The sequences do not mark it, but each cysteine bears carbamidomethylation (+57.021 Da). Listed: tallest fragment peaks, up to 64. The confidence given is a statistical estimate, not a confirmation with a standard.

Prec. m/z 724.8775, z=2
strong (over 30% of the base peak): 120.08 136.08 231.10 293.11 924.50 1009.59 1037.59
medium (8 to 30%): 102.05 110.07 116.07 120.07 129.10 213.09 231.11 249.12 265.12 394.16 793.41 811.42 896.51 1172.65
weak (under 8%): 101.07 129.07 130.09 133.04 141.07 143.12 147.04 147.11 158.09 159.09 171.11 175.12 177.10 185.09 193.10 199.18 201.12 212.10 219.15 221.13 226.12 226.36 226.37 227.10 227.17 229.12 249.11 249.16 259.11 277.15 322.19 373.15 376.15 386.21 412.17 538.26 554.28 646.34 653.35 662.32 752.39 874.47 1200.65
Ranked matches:
1) RPWNVASLIYET (very high, 99%)
Elemental formula: C67H101N17O19; Error: -3.8 ppm; Share of listed intensity explained: 65%; Bond coverage: 7 of 11; Protein: Complement component C9 (C9, P02748); Species: Homo sapiens; Peptide ends: one end was not made by the enzyme; Order not fixed by the main ion series: R1-N4, A6-S7
Labelled peaks:
ion	m/z
y1-H2O	102.05
y1	120.07
Imm-Y	136.08
internal VA-CO	143.12
Imm-W	159.09
internal VA	171.11
internal LI-CO	199.18
internal SL	201.12
internal LI	227.17
y2-H2O	231.10
y2	249.11
internal IY-CO	249.16
internal YE-CO	265.12
internal IY	277.15
internal YE	293.11
y3-H2O	394.16
y3	412.17
b4	554.28
b5	653.35
b7-H2O	793.41
b7	811.42
a8	896.51
b8	924.50
a9	1009.59
b9	1037.59
a10	1172.65
b10	1200.65

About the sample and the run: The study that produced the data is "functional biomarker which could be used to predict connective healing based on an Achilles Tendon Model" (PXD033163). The sample derives from Homo sapiens. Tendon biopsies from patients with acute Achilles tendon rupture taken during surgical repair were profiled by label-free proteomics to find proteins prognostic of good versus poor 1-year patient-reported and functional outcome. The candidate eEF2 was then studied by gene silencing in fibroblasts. Proteins were subjected to digestion with trypsin. These are HCD spectra.